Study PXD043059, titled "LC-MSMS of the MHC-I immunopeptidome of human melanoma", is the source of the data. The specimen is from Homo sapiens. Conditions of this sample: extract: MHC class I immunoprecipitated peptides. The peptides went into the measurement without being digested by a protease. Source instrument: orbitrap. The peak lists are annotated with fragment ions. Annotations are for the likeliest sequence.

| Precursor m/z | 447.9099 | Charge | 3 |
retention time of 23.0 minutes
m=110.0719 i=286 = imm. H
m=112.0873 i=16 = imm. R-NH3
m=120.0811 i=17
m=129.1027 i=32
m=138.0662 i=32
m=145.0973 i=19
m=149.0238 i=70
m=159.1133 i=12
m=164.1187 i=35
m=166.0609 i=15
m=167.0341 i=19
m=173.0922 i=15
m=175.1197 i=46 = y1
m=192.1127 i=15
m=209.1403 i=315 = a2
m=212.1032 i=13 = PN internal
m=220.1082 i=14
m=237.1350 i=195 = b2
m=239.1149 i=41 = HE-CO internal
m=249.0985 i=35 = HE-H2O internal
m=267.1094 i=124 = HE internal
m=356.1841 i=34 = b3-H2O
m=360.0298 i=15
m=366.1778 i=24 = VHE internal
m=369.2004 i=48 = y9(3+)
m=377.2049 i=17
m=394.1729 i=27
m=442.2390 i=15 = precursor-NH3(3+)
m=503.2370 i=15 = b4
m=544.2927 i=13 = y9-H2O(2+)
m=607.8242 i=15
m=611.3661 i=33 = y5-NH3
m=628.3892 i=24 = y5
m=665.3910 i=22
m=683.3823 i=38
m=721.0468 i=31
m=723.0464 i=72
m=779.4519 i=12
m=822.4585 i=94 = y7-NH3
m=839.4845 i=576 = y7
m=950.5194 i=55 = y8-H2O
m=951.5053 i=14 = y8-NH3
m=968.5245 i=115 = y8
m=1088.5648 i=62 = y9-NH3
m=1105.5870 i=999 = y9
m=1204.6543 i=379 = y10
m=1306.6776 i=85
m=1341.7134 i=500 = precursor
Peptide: HVHEPNPLRSR
Assignment confidence: near certain, 99%
Mods: none
Precursor mass error: +1.3 ppm
Intensity explained: 87%
Bonds covered: 6 of 10
From protein: Eukaryotic translation initiation factor 2-alpha kinase 1 (EIF2AK1, Q9BQI3)
Location: 78-88
Precursor neutral mass: 1340.708 Da
Residues whose order the peaks leave open: P5-N6, P7-S10